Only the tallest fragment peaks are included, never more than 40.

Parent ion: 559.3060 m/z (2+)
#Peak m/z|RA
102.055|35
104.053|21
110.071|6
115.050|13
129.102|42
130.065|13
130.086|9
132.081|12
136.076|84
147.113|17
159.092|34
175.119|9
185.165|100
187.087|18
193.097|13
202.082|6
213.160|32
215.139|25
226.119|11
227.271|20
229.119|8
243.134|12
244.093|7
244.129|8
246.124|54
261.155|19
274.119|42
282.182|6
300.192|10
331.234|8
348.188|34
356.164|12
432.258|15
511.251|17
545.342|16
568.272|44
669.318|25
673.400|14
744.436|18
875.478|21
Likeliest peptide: ELMAQLGVTR
Probability: 0.99
Precursor error: +1.2 ppm | Matched intensity: 22% | Bond coverage: 6 of 9 | Precursor neutral mass: 1116.597 Da | Order not fixed by the main ion series: E1-L2, G7-T9
Peak annotations:
- 102.055: a(1)+
- 215.139: a(2)+
- 104.053: imm M
- 875.478: y(8)+
- 744.436: y(7)+
- 545.342: y(5)+
- 432.258: y(4)+
- 673.400: y(6)+
- 243.134: b(2)+
- 356.164: b(3)-H2O+
- 175.119: y(1)+
Further peaks fit a co-eluting peptide: LVSWYDNETGYSNK, charge 3, m/z 559.26; its peaks: y(1)+ 147.113, b(2)+ 213.160, y(2)+ 261.155, b(3)+ 300.192, y(3)+ 348.188, y(4)+ 511.251, y(5)+ 568.272, y(6)+ 669.318

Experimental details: Protein cleavage by trypsin. Which fragmentation method? HCD.